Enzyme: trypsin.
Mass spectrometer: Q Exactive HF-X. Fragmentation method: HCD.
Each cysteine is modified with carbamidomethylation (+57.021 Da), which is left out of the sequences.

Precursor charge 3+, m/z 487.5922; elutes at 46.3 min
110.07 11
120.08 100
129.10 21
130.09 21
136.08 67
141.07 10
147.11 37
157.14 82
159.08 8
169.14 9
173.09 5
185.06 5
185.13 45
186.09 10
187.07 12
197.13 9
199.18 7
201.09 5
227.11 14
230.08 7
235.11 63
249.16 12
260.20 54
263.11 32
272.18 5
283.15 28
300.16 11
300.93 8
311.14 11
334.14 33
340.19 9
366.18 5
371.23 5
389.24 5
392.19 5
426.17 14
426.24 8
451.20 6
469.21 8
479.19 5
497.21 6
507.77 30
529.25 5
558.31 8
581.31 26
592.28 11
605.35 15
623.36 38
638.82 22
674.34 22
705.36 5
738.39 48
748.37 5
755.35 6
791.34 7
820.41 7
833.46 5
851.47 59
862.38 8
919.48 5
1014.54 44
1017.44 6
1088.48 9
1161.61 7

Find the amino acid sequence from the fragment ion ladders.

Converting the precursor at m/z 487.5922 (3+) to neutral mass gives 1459.755 Da.

y ladder from the C-terminus, baseline water + proton = 19.018:
y1 147.11: +128.09 = K
y2 260.20: +113.09 = L/I
y3 389.24: +129.04 = E
y5 623.36: +234.12 = maybe A + Y, or F + S, or H + P; order not shown
y6 738.39: +115.03 = D
y7 851.47: +113.08 = L/I
y8 1014.54: +163.07 = Y
y9 1161.61: +147.07 = F
Going from the last y ion to the whole peptide (MH+): 299.15 = maybe L/I + W; order not shown

Here is the b series, read from the N-terminus and starting from a proton (1.007):
b2 185.13: +184.12 = maybe A + L/I; order not shown
b3 300.16: +115.03 = D

Sequence with mass gaps: (184.12 Da)DFYLD(234.12 Da)ELK. Read L as L or I.

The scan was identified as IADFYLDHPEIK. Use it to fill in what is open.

184.12: IA, 184.121 by calculation
234.12: HP, 234.112 by calculation
Calculated mass 1459.735 Da; observed 1459.755 Da.

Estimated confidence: 99%
Explained peaks:
m/z 110.07: H immonium
m/z 120.08: F immonium
m/z 129.10: y1-H2O
m/z 130.09: y1-NH3
m/z 136.08: Y immonium
m/z 147.11: y1
m/z 157.14: a2
m/z 159.08: internal AD-CO
m/z 185.13: b2
m/z 187.07: internal AD
m/z 227.11: internal PE
m/z 235.11: internal DF-CO
m/z 260.20: y2
m/z 263.11: internal DF
m/z 283.15: internal FY-CO
m/z 300.16: b3
m/z 311.14: internal FY
m/z 334.14: internal ADF
m/z 340.19: internal PEI
m/z 366.18: internal LDH
m/z 371.23: y3-H2O
m/z 389.24: y3
m/z 392.19: internal YLD
m/z 426.17: internal DFY
m/z 426.24: y7++
m/z 479.19: internal DHPE
m/z 497.21: internal ADFY
m/z 507.77: y8++
m/z 529.25: internal YLDH
m/z 581.31: y9++
m/z 592.28: b5-H2O
m/z 605.35: y5-H2O
m/z 623.36: y5
m/z 638.82: y10++
m/z 674.34: y11++
m/z 738.39: y6
m/z 833.46: y7-H2O
m/z 851.47: y7
m/z 1014.54: y8
m/z 1161.61: y9